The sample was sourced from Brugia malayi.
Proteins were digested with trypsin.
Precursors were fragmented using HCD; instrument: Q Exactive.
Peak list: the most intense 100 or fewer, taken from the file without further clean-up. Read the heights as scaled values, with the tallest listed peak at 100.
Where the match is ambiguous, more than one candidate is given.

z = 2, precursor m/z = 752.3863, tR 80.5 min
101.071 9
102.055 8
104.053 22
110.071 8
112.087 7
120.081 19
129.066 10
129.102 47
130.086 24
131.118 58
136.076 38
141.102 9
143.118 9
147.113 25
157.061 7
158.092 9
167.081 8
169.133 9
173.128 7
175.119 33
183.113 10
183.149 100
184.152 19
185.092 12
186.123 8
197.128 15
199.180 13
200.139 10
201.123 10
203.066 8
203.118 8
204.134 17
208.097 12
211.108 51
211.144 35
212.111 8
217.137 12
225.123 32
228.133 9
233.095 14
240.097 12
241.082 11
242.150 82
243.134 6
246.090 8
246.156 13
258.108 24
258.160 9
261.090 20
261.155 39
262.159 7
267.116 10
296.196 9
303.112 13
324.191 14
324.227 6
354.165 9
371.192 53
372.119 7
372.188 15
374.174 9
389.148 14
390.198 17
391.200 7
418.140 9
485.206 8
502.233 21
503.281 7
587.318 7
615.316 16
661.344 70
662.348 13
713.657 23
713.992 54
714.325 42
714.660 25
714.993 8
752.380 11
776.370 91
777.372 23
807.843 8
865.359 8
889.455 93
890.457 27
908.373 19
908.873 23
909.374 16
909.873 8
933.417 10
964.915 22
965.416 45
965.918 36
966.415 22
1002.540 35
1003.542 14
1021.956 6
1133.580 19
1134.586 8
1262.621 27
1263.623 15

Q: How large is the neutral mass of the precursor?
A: The m/z less the proton mass (1.00728), all multiplied by 2, is 1502.758 Da.

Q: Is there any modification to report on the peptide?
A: Yes: deamidation on N7.

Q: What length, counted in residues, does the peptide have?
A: Length: 13 residues.

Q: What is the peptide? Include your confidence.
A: LQEMIIN[Deamidated]GMNIAR [0.99]

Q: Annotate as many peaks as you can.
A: 175.119: y1+ | 246.156: y2+ | 661.344: y6+ | 776.370: y7+ | 889.455: y8+ | 1002.540: y9+ | 1133.580: y10+ | 1262.621: y11+ | 242.150: b2+ | 371.192: b3+ | 502.233: b4+ | 615.316: b5+ | 158.092: y1-NH3+ | 225.123: b2-NH3+ | 354.165: b3-NH3+ | 485.206: b4-NH3+ | 587.318: a5+ | 752.380: precursor++ | 303.112: int(GMN) | 374.174: int(EMI) | 389.148: int(QEM) | 418.140: int(N[Deamidated]GMN) | 101.071: imm(Q) | 102.055: imm(E) | 104.053: imm(M) | 112.087: imm(R-NH3) | 662.348: y6+ M+1 | 777.372: y7+ M+1 | 890.457: y8+ M+1 | 1003.542: y9+ M+1 | 1134.586: y10+ M+1 | 1263.623: y11+ M+1

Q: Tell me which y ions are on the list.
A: y1, y2, y6, y7, y8, y9, y10 and y11.

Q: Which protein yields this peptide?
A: Pyruvate kinase (Bma-pyk-1, A0A0K0JAY7), residues 90 to 102.

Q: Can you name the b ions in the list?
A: b2, b3, b4 and b5.